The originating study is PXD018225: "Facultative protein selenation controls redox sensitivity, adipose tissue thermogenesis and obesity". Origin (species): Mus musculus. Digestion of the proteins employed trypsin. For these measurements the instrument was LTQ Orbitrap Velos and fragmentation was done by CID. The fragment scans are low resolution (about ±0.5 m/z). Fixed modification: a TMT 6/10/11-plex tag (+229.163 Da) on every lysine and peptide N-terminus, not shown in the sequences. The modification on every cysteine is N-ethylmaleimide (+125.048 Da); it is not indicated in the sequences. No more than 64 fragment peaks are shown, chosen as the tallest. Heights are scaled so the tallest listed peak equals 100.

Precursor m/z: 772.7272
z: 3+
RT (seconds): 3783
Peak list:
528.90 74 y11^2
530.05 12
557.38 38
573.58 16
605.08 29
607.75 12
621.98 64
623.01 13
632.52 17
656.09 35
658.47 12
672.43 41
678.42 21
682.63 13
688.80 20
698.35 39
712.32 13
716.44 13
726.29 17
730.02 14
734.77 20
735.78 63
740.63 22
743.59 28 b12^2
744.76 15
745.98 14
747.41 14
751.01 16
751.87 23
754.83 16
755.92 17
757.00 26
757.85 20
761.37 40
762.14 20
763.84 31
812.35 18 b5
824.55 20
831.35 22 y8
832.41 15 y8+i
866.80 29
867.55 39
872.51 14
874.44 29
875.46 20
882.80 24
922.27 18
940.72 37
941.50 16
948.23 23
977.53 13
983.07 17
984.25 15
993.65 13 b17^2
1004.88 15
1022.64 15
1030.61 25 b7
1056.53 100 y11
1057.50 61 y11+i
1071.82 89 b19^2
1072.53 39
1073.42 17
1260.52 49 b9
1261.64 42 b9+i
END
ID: CIGAIAM[+15.9949]TEPGAGSDLQGVR
Probability correct: 0.60
Neutral mass: 2315.160 Da